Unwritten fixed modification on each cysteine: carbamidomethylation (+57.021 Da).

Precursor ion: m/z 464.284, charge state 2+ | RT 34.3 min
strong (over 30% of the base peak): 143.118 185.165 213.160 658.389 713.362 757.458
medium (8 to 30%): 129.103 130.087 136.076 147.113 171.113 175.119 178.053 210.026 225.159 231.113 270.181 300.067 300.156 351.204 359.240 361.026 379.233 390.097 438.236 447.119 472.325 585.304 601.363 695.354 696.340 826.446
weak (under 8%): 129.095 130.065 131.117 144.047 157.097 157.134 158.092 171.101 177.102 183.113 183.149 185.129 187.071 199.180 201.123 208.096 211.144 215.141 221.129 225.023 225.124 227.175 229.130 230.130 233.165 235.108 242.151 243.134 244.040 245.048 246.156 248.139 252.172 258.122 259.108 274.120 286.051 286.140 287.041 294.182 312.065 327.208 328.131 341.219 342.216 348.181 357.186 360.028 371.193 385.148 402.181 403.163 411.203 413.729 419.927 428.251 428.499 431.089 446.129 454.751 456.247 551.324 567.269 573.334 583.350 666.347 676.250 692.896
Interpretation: GLVGEIIAR (99%)
Modifications: none; Formula: C41H74N12O12; Share of listed intensity explained: 39%; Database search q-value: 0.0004; Protein's organism: Dictyostelium discoideum; Precursor neutral mass: 926.553 Da; Residues the ladder does not order: G1-L2
Ions assigned: 143.118 a2 | 158.092 y1-NH3 | 171.113 b2 | 175.119 y1 | 229.130 y2-NH3 | 246.156 y2 | 252.172 b3-H2O | 270.181 b3 | 286.140 internal VGE | 300.156 internal GEI | 342.216 y3-NH3 | 359.240 y3 | 379.233 y7++ | 428.251 a5 | 438.236 b5-H2O | 456.247 b5 | 472.325 y4 | 551.324 b6-H2O | 601.363 y5 | 658.389 y6 | 757.458 y7
Looks chimeric with: VLQFSGFK, charge 2, m/z 463.26; its peaks: 147.113 y1 | 213.160 b2 | 294.182 y2 | 341.219 b3 | 351.204 y3 | 585.304 y5 | 713.362 y6 | 826.446 y7

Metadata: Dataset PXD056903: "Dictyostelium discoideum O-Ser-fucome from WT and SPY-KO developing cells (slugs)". Sample source (organism): Dictyostelium discoideum. Sample conditions: strain: AX3; genotype: wild type; treatment: immunoprecipitation with anti-O-Ser-fucose antibody; extract: anti-FOS immunoprecipitate. The proteins were cleaved with trypsin. How were the spectra acquired? On Q Exactive Plus, using HCD.